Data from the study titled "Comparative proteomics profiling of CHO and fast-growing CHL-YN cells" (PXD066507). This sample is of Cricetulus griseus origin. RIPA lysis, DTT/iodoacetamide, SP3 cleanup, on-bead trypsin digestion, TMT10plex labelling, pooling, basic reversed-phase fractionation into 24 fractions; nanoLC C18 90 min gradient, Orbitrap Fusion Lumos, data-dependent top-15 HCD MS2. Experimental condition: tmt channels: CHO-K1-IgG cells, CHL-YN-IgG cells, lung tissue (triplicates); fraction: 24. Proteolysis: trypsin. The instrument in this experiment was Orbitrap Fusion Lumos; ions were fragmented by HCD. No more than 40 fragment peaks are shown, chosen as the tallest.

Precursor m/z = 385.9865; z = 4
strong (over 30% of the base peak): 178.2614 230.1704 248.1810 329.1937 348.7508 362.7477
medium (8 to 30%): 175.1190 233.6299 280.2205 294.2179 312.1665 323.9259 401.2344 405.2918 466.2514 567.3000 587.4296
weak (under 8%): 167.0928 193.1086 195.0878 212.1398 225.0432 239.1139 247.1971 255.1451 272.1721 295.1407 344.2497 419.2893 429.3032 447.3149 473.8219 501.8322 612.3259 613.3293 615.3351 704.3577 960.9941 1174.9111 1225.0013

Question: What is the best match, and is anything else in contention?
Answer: [TMT6plex]-K[TMT6plex]HLHTHGPR (confident, 99%)

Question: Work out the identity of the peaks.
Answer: 175.1190 = y1, 272.1721 = y2, 329.1937 = y3, 466.2514 = y4, 233.6299 = y4^2, 567.3000 = y5, 704.3577 = y6, 587.4296 = b1, 294.2179 = b1^2, 362.7477 = b2^2, 419.2893 = b3^2, 255.1451 = y2-NH3, 312.1665 = y3-NH3, 230.1704 = intact tag

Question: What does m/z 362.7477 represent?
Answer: Peak at m/z 362.7477, assigned b2^2: the first 2 residues (KH), charge 2+.

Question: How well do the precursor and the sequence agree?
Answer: Calculated m/z: 385.9861; error: +1.1 ppm.

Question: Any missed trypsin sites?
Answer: Missed sites: 1, after K1.

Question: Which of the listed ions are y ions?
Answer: y1, y2, y3, y4, y5 and y6.